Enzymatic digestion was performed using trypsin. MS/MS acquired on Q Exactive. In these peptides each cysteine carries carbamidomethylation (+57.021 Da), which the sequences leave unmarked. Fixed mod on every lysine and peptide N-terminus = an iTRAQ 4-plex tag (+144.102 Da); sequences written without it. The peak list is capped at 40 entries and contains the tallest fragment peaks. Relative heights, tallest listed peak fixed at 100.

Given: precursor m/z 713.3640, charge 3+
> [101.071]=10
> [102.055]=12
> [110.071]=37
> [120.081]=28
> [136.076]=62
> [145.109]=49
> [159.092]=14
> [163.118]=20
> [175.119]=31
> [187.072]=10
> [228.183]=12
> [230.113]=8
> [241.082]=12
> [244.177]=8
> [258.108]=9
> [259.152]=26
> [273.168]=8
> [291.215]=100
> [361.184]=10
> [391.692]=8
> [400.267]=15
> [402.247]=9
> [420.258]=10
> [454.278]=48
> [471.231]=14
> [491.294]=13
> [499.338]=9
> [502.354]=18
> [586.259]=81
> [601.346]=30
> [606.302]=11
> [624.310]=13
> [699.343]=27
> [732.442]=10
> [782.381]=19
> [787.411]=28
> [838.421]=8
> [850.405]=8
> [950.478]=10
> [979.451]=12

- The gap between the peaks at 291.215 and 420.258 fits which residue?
  Difference 129.043, in line with glutamate (E) (residue mass 129.043).

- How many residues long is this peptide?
  Peptide length = 16 residues.

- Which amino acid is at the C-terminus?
  Lysine, i.e. K.

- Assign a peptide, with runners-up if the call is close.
  1. QYTSPEEIDAQLQAEK: almost certain, 99%

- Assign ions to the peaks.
  291.215 = y1; 420.258 = y2; 491.294 = y3; 732.442 = y5; 273.168 = b1; 624.310 = b4; 850.405 = b6; 979.451 = b7; 402.247 = y2-H2O; 601.346 = y4-H2O; 606.302 = b4-H2O; 101.071 = Imm-Q; 102.055 = Imm-E; 136.076 = Imm-Y; 145.109 = whole tag